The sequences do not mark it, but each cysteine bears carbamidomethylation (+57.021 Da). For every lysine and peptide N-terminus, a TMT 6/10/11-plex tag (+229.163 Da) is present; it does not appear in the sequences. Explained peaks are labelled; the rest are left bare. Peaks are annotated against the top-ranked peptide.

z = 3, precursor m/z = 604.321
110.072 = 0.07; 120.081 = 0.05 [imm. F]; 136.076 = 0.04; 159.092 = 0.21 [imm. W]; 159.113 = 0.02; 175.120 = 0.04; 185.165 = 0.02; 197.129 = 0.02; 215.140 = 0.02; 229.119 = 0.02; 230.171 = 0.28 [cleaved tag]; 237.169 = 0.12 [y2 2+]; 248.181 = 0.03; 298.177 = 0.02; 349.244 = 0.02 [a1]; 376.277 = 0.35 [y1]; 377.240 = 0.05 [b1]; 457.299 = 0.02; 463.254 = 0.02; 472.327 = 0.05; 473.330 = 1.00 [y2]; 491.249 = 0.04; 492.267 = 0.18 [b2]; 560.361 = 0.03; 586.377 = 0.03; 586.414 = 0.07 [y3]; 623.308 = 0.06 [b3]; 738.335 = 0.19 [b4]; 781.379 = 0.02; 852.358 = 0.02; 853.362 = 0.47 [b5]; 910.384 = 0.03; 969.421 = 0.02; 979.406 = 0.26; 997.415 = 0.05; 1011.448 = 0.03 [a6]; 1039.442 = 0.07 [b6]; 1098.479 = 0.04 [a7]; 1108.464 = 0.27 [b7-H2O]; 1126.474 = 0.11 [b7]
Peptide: FDMDN(deam)WSVIPK 0.99
Formula: C78[13C]8H129N15[15N]2O23S | Theoretical neutral mass: 1809.9377 Da | Protein's organism: Mus musculus | Measured neutral mass: 1809.941 Da | Order not shown by the fragments: none

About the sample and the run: The specimen is from Mus musculus. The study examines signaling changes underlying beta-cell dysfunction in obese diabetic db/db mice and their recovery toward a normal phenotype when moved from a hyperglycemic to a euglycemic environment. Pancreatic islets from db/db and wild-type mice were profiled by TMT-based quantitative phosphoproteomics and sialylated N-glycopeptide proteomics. Recorded for this sample: strain: C57BL/6J; material: pancreatic islets.